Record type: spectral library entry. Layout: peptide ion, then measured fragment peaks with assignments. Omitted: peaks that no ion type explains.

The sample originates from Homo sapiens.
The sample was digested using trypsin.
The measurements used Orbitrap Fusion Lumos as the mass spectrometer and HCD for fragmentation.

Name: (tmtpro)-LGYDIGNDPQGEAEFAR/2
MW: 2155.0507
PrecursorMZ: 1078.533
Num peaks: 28
175.119 71 y1
305.214 60 whole tag
390.304 60 a1
393.224 50 y3
418.299 153 b1
475.321 41 b2
593.304 85 y5
610.389 20 a3
638.384 43 b3
753.411 205 b4
779.368 32 y7
866.495 49 b5
923.517 18 b6
986.468 28 y9-H2O
987.459 38 y9-NH3
1004.479 999 y9
1037.560 32 b7
1070.024 43 parent-NH3²⁺
1070.521 69 parent-NH3²⁺ iso1
1119.506 21 y10
1120.510 23 y10 iso1
1152.586 234 b8
1290.570 50 y12
1291.573 66 y12 iso1
1403.654 116 y13
1404.657 165 y13 iso1
1518.678 21 y14
1738.766 37 y16
ID confidence: near certain

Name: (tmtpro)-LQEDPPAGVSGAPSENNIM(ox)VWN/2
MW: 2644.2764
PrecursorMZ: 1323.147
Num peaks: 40
159.091 50 imm(W)
219.116 53 int(M(ox)V-CO)
229.093 24 int(NN)
247.111 40 int(M(ox)V)
261.126 34 int(IM(ox))
286.154 37 int(VW)
302.113 74 y2-NH3
305.214 29 whole tag
314.134 19 int(PSE)
319.140 93 y2
342.177 20 int(NNI)
375.169 35 int(NIM(ox))
390.303 37 a1
418.299 128 b1
422.239 25 int(PPAGV)
428.177 38 int(PSEN)
433.190 50 int(M(ox)VW)
489.212 41 int(NNIM(ox))
542.220 74 int(PSENN)
546.357 89 b2
565.243 22 y4
647.404 22 a3
655.304 114 int(PSENNI)
675.399 111 b3
772.417 34 b4-H2O
790.426 999 b4
887.479 54 b5
1027.574 21 a7
1055.568 100 b7
1112.590 79 b8
1211.659 115 b9
1219.537 19 y10
1220.541 21 y10 iso1
1298.689 38 b10
1299.693 47 b10 iso1
1337.702 21 b11-H2O
1355.713 60 b11
1398.752 47 a12
1426.749 217 b12
1427.752 249 b12 iso1
ID confidence: near certain

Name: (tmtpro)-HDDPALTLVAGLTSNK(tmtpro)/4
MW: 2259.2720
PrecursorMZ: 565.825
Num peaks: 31
110.071 22 imm(H)
187.144 24 int(LT-CO)
215.139 44 int(LT)
221.640 32 b1²⁺
279.154 27 b2²⁺
305.214 87 whole tag
336.667 243 b3²⁺
385.193 110 b4²⁺
420.712 271 b5²⁺
442.272 28 b1
451.320 319 y1
477.254 161 b6²⁺
518.773 999 b7-H2O²⁺
527.778 346 b7²⁺
548.336 55 y2-NH3
561.318 35 parent-H2O⁴⁺
575.315 375 b8-H2O²⁺
584.320 176 b8²⁺
633.854 117 b9²⁺
635.368 41 y3-NH3
652.395 271 y3
669.372 56 b10²⁺
672.327 173 b3
697.883 36 b11²⁺
736.416 25 y4-NH3
753.442 138 y4
840.416 41 b5
905.536 28 y6-H2O
953.501 38 b6
976.578 33 y7-H2O
1036.537 22 b7-H2O
ID confidence: near certain

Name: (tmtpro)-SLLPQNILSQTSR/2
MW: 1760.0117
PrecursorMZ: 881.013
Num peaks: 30
175.119 64 y1
226.118 23 int(PQ)
305.214 75 whole tag
340.161 45 int(PQN)
364.251 23 a1
392.246 181 b1
453.245 49 int(LPQN)
477.335 48 a2
487.320 38 b2-H2O
491.257 27 y4
505.330 360 b2
566.329 29 int(PQNIL)
578.289 55 y5
590.419 88 a3
618.415 599 b3
691.374 47 y6
697.457 24 b4-H2O
804.456 34 y7
843.526 29 b5
872.008 99 parent-H2O²⁺
918.500 40 y8
957.569 86 b6
1046.560 34 y9
1070.653 57 b7
1125.601 30 y10-H2O
1126.584 64 y10-NH3
1143.611 999 y10
1183.735 36 b8
1256.696 196 y11
1369.780 145 y12
ID confidence: near certain

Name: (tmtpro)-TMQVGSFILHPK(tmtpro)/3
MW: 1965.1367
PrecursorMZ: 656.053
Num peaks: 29
110.071 317 imm(H)
120.081 183 imm(F)
223.155 30 int(LH-CO)
251.150 48 int(LH)
274.690 49 y2²⁺
305.214 48 whole tag
343.220 63 y3²⁺
406.262 42 b1
451.320 141 y1
537.302 41 b2
548.372 999 y2
650.379 27 parent-NH3³⁺
665.361 173 b3
667.420 25 y3-H2O
685.431 102 y3
764.429 102 b4
798.515 50 y4
821.451 46 b5
890.472 148 b6-H2O
908.482 170 b6
1027.553 40 a7
1037.539 62 b7-H2O
1055.550 205 b7
1151.600 20 b8-NH3
1152.596 24 b8-NH3 iso1
1168.634 142 b8
1202.721 20 y8
1281.718 108 b9
1282.721 136 b9 iso1
ID confidence: near certain